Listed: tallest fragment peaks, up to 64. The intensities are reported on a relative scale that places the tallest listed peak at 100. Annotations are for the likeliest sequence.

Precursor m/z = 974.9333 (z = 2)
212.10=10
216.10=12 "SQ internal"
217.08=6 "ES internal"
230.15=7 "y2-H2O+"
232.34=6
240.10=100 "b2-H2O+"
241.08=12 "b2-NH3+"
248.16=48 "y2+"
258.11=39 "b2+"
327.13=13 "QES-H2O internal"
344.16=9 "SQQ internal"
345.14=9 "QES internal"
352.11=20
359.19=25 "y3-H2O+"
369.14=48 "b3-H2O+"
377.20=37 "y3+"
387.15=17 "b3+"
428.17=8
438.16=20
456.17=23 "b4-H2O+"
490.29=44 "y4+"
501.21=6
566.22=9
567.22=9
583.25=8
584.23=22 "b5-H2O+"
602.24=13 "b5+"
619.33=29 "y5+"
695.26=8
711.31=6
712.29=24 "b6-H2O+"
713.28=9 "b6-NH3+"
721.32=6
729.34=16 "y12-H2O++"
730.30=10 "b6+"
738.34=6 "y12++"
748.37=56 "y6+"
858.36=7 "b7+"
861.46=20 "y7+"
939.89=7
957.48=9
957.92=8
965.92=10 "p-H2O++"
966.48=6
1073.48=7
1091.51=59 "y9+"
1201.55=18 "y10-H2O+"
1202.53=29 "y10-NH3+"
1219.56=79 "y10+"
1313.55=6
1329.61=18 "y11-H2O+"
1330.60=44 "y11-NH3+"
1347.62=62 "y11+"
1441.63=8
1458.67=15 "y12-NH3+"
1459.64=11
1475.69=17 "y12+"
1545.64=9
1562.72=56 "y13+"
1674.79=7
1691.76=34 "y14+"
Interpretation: EQESQQQDDIEELETK
Certainty: almost certain, 99%
Could also be: n/a
Mods: none; Cleavages seen: 12 of 15; Source protein: non-specific serine/threonine protein kinase (Wnk1, A0A9J7JQZ1); Position in protein: 192-207; Species: Cricetulus griseus; Order not fixed by the main ion series: E1-Q2, T15-K16

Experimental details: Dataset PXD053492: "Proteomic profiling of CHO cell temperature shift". The sample derives from Cricetulus griseus. Sample conditions: strain: CHO-K1 (monoclonal antibody producing); material: cells; medium: SFM-II; treatment: temperature shift to 31 °C. Proteins were proteolysed with trypsin. Note that the data were acquired on Orbitrap Eclipse with HCD fragmentation.